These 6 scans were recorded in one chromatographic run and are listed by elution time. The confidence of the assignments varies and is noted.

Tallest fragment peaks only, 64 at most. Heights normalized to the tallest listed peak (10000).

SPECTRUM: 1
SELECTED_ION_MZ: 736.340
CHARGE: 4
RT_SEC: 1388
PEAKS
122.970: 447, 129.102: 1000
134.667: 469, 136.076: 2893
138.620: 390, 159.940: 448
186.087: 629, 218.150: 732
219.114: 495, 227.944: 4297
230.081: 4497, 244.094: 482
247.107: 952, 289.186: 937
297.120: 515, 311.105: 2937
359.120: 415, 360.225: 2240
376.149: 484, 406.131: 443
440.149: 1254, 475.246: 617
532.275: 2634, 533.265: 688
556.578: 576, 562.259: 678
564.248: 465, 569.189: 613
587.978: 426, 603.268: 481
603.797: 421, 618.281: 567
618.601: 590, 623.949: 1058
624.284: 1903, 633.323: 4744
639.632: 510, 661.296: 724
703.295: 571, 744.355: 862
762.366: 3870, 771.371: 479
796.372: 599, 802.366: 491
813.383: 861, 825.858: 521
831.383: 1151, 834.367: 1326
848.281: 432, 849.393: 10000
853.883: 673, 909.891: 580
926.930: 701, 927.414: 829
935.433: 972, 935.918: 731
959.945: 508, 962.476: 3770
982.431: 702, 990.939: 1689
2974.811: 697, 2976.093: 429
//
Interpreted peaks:
| m/z | ion |
|---|---|
| 218.15 | y_2 +AK |
| 289.19 | y_3 +A |
| 360.23 | y_4 +A |
| 475.25 | y_5 +D |
| 532.28 | y_6 +G |
| 633.32 | y_7 +T |
| 762.37 | y_8 +E |
| 849.39 | y_9 +S |
| 962.48 | y_10 +L |
| 311.11 | b_2 +YM(+15.99) |
| 440.15 | b_3 +E |
| 569.19 | b_4 +E |
| 834.37 | b_15²⁺ |
| 556.58 | b_15³⁺ |
| 618.28 | b_17³⁺ +QG |
| 990.94 | b_18²⁺ +Q |
| 129.10 | y_1-H2O |
| 744.36 | y_8-H2O |
| 831.38 | y_9-H2O |
| 247.11 | b_2-CH4SO |
| 376.15 | b_3-CH4SO |
| 825.86 | b_15-NH3²⁺ |
| 982.43 | b_18-NH3²⁺ |
| 186.09 | internal QG |
| 244.09 | internal DQ |
| 359.12 | internal N(+0.98)DQ |
| 406.13 | internal M(+15.99)EE |
| 136.08 | imm. Y |
Top candidate: YM(+15.99)EEN(+0.98)DQLKKGAAGDQGQLSETGDAAAK
Match confidence: 50%
Runners-up: YM(+15.99)EENDQ(+0.98)LKKGAAGDQGQLSETGDAAAK (confidence 40%); other (confidence 10%)
The doubt is over which residue is modified.

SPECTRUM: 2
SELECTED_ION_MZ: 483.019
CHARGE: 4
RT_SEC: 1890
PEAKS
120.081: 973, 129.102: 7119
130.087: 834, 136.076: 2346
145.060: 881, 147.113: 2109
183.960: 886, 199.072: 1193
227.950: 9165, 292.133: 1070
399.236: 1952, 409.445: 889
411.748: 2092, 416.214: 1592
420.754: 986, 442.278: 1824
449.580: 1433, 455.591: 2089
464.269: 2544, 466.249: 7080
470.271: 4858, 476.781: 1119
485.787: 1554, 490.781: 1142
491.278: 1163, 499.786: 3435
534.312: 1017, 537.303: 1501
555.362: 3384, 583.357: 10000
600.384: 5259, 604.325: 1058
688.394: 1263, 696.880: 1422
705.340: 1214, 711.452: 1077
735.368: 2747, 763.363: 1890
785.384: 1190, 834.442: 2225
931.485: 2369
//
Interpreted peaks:
| m/z | ion |
|---|---|
| 147.11 | y_1 +K |
| 537.30 | y_4 +YQV |
| 735.37 | y_6 +S(-18.01)E |
| 834.44 | y_7 +V |
| 931.49 | y_8 +P |
| 466.25 | y_8²⁺ |
| 399.24 | b_3 +RLE |
| 470.27 | b_4 +A |
| 583.36 | b_5 +L |
| 711.45 | b_6 +K |
| 420.75 | b_7²⁺ +E |
| 464.27 | b_8²⁺ +S |
| 499.79 | b_9²⁺ +A |
| 696.88 | b_13²⁺ |
| 129.10 | y_1-H2O |
| 130.09 | y_1-NH3 |
| 411.75 | b_7-H2O²⁺ |
| 490.78 | b_9-H2O²⁺ |
| 491.28 | b_9-NH3²⁺ |
| 442.28 | a_4 |
| 555.36 | a_5 |
| 199.07 | internal S(-18.01)E |
| 416.21 | internal KESA |
| 136.08 | imm. Y |
Top candidate: RLEALKESAPVS(-18.01)EYQVK
Match confidence: 55%
Runners-up: RLEALKESAPVSE(-18.01)YQVK (confidence 35%)
The doubt is over which residue is modified.

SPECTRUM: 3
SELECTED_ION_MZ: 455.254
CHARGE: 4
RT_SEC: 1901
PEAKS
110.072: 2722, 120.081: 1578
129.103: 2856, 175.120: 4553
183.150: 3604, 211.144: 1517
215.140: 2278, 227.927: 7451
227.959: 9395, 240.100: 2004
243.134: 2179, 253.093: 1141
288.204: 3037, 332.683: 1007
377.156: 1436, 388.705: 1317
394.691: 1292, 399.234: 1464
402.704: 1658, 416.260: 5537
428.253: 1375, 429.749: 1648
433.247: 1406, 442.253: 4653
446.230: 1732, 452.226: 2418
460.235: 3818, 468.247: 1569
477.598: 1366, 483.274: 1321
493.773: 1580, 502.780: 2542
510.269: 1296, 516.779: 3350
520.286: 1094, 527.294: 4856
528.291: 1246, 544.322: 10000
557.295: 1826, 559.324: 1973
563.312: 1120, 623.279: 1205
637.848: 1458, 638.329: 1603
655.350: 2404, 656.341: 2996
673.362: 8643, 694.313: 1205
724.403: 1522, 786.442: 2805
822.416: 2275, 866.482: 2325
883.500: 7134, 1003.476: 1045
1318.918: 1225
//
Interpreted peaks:
| m/z | ion |
|---|---|
| 175.12 | y_1 +R |
| 288.20 | y_2 +I |
| 416.26 | y_3 +Q |
| 544.32 | y_4 +Q |
| 673.36 | y_5 +E |
| 786.44 | y_6 +L |
| 883.50 | y_7 +P |
| 442.25 | y_7²⁺ |
| 724.40 | y_12²⁺ |
| 483.27 | y_12³⁺ |
| 243.13 | b_2 +IE |
| 623.28 | b_5 +QHN(+0.98) |
| 694.31 | b_6 +A |
| 822.42 | b_7 +K |
| 468.25 | b_8²⁺ +L |
| 516.78 | b_9²⁺ +P |
| 637.85 | b_11²⁺ +LE |
| 399.23 | y_3-NH3 |
| 527.29 | y_4-NH3 |
| 655.35 | y_5-H2O |
| 656.34 | y_5-NH3 |
| 866.48 | y_7-NH3 |
| 433.25 | y_7-H2O²⁺ |
| 402.70 | b_7-H2O²⁺ |
| 215.14 | a_2 |
| 183.15 | internal LP-CO |
| 211.14 | internal LP |
| 253.09 | internal HN(+0.98) |
| 428.25 | internal N(+0.98)AKL |
| 452.23 | internal HN(+0.98)AK |
| 110.07 | imm. H |
Top candidate: IEQHN(+0.98)AKLPLEQQIR
Match confidence: 80%
Runners-up: IEQ(+0.98)HNAKLPLEQQIR (confidence 15%)
The doubt is over which residue is modified.

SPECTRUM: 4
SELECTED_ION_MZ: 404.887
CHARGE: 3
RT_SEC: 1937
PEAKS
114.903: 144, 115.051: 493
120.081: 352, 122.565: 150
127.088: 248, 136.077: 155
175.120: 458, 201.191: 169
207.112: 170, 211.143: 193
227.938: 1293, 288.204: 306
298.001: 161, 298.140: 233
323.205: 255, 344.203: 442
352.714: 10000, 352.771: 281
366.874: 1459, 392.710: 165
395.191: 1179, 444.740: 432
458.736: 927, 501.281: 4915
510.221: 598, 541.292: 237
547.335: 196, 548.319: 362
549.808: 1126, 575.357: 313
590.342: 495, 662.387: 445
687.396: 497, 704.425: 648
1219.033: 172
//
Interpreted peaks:
| m/z | ion |
|---|---|
| 175.12 | y_1 +R |
| 288.20 | y_2 +L |
| 704.43 | y_5 +PYR |
| 352.71 | y_5²⁺ |
| 444.74 | y_7²⁺ +S(-18.01)D |
| 501.28 | y_8²⁺ +L |
| 549.81 | y_9²⁺ +P |
| 366.87 | y_9³⁺ |
| 115.05 | b_2 +GG |
| 590.34 | y_4-NH3 |
| 687.40 | y_5-NH3 |
| 344.20 | y_5-NH3²⁺ |
| 541.29 | y_9-NH3²⁺ |
| 211.14 | internal PL |
| 298.14 | internal LS(-18.01)D |
| 395.19 | internal PLS(-18.01)D |
| 136.08 | imm. Y |
Top candidate: GGPLS(-18.01)DPYRLR
Match confidence: 50%
Runners-up: GGPLSD(-18.01)PYRLR (confidence 40%)
The doubt is over which residue is modified.

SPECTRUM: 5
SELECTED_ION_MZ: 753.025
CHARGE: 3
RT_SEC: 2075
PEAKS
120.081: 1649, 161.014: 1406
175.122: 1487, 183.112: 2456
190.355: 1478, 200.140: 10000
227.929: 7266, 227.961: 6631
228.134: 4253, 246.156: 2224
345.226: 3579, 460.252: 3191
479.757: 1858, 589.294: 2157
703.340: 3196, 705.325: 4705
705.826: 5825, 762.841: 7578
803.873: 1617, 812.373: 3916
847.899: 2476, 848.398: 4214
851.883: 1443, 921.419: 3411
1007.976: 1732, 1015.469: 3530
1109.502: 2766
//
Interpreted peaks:
| m/z | ion |
|---|---|
| 175.12 | y_1 +R |
| 246.16 | y_2 +A |
| 345.23 | y_3 +V |
| 460.25 | y_4 +D |
| 589.29 | y_5 +E |
| 703.34 | y_6 +N |
| 479.76 | y_8²⁺ +RV |
| 1109.50 | y_9 +C(+47.98) |
| 705.33 | y_12²⁺ +GKD |
| 762.84 | y_13²⁺ +D |
| 812.37 | y_14²⁺ +V |
| 847.90 | y_15²⁺ +A |
| 921.42 | y_16²⁺ +F |
| 1015.47 | y_18²⁺ +ST |
| 228.13 | b_2 +NL |
| 200.14 | a_2 |
| 120.08 | imm. F |
| 705.83 | y_12²⁺ isotope |
| 848.40 | y_15²⁺ isotope |
Top candidate: NLSTFAVDGKDC(+47.98)RVNEDVAR
Match confidence: 85%
Runners-up: other (confidence 15%)
Modified residues: trioxidation on C12
Calculated mass: 2256.0441 Da

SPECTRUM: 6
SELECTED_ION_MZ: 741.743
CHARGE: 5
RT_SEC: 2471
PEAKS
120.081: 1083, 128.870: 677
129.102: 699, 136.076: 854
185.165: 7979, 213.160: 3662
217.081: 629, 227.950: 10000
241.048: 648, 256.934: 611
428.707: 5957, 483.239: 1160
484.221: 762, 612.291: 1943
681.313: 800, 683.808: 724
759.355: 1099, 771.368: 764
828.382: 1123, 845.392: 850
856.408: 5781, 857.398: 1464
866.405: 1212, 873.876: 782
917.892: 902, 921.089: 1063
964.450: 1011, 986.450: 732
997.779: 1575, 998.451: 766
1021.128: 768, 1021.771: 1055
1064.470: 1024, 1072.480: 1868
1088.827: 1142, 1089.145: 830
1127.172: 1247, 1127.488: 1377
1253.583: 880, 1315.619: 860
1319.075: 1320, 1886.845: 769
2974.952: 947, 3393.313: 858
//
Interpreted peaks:
| m/z | ion |
|---|---|
| 483.24 | y_4 |
| 612.29 | y_5 +E |
| 759.36 | y_6 +F |
| 856.41 | y_7 +P |
| 428.71 | y_7²⁺ |
| 1072.48 | y_9 +SE |
| 683.81 | y_11²⁺ +FF |
| 828.38 | y_20³⁺ |
| 866.41 | y_22³⁺ +GG |
| 1021.13 | y_26³⁺ |
| 213.16 | b_2 +IV |
| 484.22 | y_8-H2O²⁺ |
| 185.17 | a_2 |
| 217.08 | internal TD |
| 120.08 | imm. F |
| 136.08 | imm. Y |
Top candidate: IVLDSDATEYGGHQRLDHNTDFFSEPFEHNGR as its M+1 isotope
Match confidence: 65%
Runners-up: IVLDSDATEYGGHQRLDHN(+0.98)TDFFSEPFEHNGR (confidence 20%)
The 1 Da shift has two readings: isotope or deamidation.

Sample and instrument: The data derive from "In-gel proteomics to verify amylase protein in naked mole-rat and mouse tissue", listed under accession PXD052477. Species in the dataset: Mus musculus and Heterocephalus glaber. The study asks how naked mole-rat hearts handle glycogen under anoxia and whether amylase protein is present in naked mole-rat and mouse organs. Heart, liver and brain homogenates from both species were separated by SDS-PAGE, and bands in the expected amylase size ranges were excised and analysed by proteomics to verify amylase. Experimental condition: extract: in-gel tryptic digest. Proteins were digested with trypsin. Setup: Orbitrap Exploris 480, HCD.